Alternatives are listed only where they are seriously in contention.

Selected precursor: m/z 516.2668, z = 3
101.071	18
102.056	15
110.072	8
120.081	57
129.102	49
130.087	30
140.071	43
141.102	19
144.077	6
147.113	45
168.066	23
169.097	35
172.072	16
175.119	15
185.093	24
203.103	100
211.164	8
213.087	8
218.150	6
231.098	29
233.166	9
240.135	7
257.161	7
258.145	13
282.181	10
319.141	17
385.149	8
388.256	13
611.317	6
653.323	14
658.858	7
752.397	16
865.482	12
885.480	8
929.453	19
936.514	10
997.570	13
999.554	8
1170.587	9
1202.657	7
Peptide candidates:
1) TENGFLERPDLQK | highly likely, 90%
Molecular formula: C67H107N19O23 | Calculated mass: 1545.7787 Da | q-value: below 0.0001 | Protein match: Phosphoserine phosphatase RsbU (rsbU, P40399) | Measured neutral mass: 1545.779 Da | Order taken from the database: T1-E2, G4-L6, E7-D10, L11-Q12
Annotation: y1 at 147.113, y3 at 388.256, y7 at 885.480, y10 at 1202.657, y11++ at 658.858, b2 at 231.098, y1-H2O at 129.102, y1-NH3 at 130.087, y2-H2O at 257.161, y2-NH3 at 258.145, b2-H2O at 213.087, b8-H2O at 929.453, a2 at 203.103, int(NG-CO) at 144.077, int(NG) at 172.072, int(NGF) at 319.141, imm(Q) at 101.071, imm(E) at 102.056, imm(F) at 120.081

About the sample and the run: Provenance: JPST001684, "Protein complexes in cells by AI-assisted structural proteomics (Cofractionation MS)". Sample origin: Bacillus subtilis subsp. subtilis str. 168. Recorded for this sample: strain: 168. Proteolysis was carried out with trypsin. Recorded on Q Exactive.